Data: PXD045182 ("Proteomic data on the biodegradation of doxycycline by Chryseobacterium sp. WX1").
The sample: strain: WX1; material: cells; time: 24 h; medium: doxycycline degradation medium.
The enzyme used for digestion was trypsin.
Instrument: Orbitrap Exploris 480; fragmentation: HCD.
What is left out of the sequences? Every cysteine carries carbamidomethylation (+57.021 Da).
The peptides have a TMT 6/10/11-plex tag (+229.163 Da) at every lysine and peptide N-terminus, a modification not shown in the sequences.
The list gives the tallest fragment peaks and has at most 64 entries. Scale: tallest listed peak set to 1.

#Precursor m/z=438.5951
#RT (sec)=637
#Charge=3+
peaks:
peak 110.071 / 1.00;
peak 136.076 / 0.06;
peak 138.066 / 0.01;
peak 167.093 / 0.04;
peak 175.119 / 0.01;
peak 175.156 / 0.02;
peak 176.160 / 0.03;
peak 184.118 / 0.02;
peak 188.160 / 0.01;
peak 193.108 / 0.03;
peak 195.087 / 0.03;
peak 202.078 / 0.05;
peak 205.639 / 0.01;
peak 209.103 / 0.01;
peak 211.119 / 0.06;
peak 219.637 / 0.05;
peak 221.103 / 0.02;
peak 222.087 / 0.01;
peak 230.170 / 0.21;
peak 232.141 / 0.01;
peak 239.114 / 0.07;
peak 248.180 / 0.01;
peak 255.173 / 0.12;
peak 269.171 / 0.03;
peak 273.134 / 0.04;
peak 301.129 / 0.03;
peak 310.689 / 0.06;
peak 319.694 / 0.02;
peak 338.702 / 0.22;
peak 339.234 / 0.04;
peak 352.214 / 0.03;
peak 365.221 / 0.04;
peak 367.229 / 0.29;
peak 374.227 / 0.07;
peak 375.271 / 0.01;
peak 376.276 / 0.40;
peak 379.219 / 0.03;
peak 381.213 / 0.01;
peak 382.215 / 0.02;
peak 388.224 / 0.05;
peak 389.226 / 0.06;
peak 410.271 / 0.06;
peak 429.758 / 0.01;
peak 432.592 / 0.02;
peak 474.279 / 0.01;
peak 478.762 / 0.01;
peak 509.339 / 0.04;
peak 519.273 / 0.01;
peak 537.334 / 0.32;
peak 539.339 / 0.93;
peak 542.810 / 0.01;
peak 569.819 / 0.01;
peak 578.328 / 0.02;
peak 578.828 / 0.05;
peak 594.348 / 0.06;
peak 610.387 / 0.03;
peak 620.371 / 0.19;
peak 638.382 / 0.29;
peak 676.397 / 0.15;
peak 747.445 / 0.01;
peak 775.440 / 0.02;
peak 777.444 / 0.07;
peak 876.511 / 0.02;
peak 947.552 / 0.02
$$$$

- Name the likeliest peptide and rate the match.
  HAVTHYK [0.99]

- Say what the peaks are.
  H immonium 110.071, Y immonium 136.076, b1++ 184.118, int TH-CO 211.119, b2++ 219.637, int TH-H2O 221.103, intact tag 230.170, int TH 239.114, b3++ 269.171, int HY-CO 273.134, int HY 301.129, b4-H2O++ 310.689, b4++ 319.694, y3++ 338.702, a1 339.234, b1 367.229, y1 376.276, b5-H2O++ 379.219, b5++ 388.224, y4++ 389.226, a2 410.271, y5-H2O++ 429.758, precursor-H2O+++ 432.592, y6++ 474.279, a3 509.339, b3 537.334, y2 539.339, a4 610.387, b4-H2O 620.371, b4 638.382, y3 676.397, a5 747.445, b5 775.440, y4 777.444, y5 876.511, y6 947.552

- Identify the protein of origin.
  Pseudouridine synthase (AOB46_18350, A0A0N1KT17, Chryseobacterium indologenes), residues 245 to 251; it is shared, with other genes numbering 5.